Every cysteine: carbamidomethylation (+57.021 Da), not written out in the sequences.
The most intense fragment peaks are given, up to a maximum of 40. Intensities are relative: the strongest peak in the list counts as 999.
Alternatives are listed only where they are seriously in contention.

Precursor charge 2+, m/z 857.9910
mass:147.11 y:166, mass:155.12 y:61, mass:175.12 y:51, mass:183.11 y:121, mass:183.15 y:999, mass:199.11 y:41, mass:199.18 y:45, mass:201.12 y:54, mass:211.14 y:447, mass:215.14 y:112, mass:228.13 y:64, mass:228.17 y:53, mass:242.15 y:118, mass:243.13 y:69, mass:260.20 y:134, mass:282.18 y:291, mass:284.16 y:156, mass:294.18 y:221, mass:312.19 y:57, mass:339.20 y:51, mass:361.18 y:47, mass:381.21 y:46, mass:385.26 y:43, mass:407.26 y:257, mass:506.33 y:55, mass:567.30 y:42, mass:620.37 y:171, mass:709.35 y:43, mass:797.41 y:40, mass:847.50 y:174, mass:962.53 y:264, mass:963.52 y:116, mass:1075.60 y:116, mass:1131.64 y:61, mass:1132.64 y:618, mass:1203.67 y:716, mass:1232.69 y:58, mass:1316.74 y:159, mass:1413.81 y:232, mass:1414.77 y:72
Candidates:
#1 LSTPIAGLDNINVFLK [confident, 99%]
Modifications: none; Chemical formula: C79H131N19O23; Error: +0.5 ppm; Intensity explained: 87%; Cleavages seen: 13 of 15; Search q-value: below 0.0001; Neutral mass: 1713.967 Da
Interpreted peaks:
mass:147.11 y:166 id:y1, mass:155.12 y:61 id:n/a, mass:175.12 y:51 id:n/a, mass:183.11 y:121 id:b2-H2O, mass:183.15 y:999 id:PI-CO internal, mass:199.11 y:41 id:TP internal, mass:199.18 y:45 id:n/a, mass:201.12 y:54 id:b2, mass:211.14 y:447 id:PI internal, mass:215.14 y:112 id:n/a, mass:228.13 y:64 id:NI internal, mass:228.17 y:53 id:n/a, mass:242.15 y:118 id:IAG internal, mass:243.13 y:69 id:n/a, mass:260.20 y:134 id:y2, mass:282.18 y:291 id:PIA internal, mass:284.16 y:156 id:b3-H2O, mass:294.18 y:221 id:TPI-H2O internal, mass:312.19 y:57 id:TPI internal, mass:339.20 y:51 id:PIAG internal, mass:361.18 y:47 id:NVF internal, mass:381.21 y:46 id:b4-H2O, mass:385.26 y:43 id:n/a, mass:407.26 y:257 id:y3, mass:506.33 y:55 id:y4, mass:567.30 y:42 id:n/a, mass:620.37 y:171 id:y5, mass:709.35 y:43 id:n/a, mass:797.41 y:40 id:n/a, mass:847.50 y:174 id:y7, mass:962.53 y:264 id:y8, mass:963.52 y:116 id:n/a, mass:1075.60 y:116 id:y9, mass:1131.64 y:61 id:n/a, mass:1132.64 y:618 id:y10, mass:1203.67 y:716 id:y11, mass:1232.69 y:58 id:n/a, mass:1316.74 y:159 id:y12, mass:1413.81 y:232 id:y13, mass:1414.77 y:72 id:n/a

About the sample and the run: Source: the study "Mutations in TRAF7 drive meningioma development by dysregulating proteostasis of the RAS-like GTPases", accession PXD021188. Source species: Homo sapiens. Experimental condition: material: primary meningeal cells; extract: tryptic digest, total proteome. Protease used: trypsin. MS used: Q Exactive HF.